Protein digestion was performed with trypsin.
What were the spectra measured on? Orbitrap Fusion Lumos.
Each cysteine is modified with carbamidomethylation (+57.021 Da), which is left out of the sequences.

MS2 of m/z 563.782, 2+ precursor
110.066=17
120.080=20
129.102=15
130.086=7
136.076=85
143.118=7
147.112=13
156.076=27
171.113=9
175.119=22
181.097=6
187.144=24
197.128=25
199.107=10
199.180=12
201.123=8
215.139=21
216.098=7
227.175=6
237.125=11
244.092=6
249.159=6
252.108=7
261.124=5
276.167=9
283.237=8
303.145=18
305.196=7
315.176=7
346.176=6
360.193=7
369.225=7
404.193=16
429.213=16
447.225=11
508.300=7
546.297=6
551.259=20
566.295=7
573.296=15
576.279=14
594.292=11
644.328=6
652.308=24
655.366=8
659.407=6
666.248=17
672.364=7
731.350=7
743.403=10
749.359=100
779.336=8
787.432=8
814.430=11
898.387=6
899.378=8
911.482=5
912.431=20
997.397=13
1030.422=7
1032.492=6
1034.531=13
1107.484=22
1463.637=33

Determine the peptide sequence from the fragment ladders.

Precursor m/z 563.782 at 2+ works out to 1125.549 Da neutral mass.

In the y series, reading runs from the C-terminus and begins at water plus a proton (19.018):
y1 156.076: +137.058 = H
y2 303.145: +147.069 = F
y3 404.193: +101.048 = T
y4 551.259: +147.066 = F
y5 652.308: +101.049 = T
y6 749.359: +97.051 = P
y7 912.431: +163.072 = Y
How far from the last y ion to MH+? 214.13 = a gap that could be L/I + T

Partial sequence: (214.13 Da)YPTFTFH.

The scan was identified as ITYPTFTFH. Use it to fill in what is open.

214.13 = IT (calculated 214.132)
Calculated mass 1125.549 Da; observed 1125.549 Da.

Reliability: almost certain
Fragment matches:
m/z 749.359: y6
m/z 136.076: Imm-Y
m/z 156.076: y1
m/z 197.128: b2-H2O
m/z 187.144: a2
m/z 652.308: y5
m/z 215.139: b2
m/z 551.259: y4
m/z 912.431: y7
m/z 120.080: Imm-F
m/z 303.145: y2
m/z 404.193: y3
m/z 447.225: internal PTFT
m/z 594.292: internal PTFTF
m/z 199.107: internal PT
m/z 171.113: internal PT-CO
m/z 731.350: y6-H2O
m/z 360.193: b3-H2O
m/z 346.176: internal PTF
m/z 181.097: internal PT-H2O
m/z 261.124: internal YP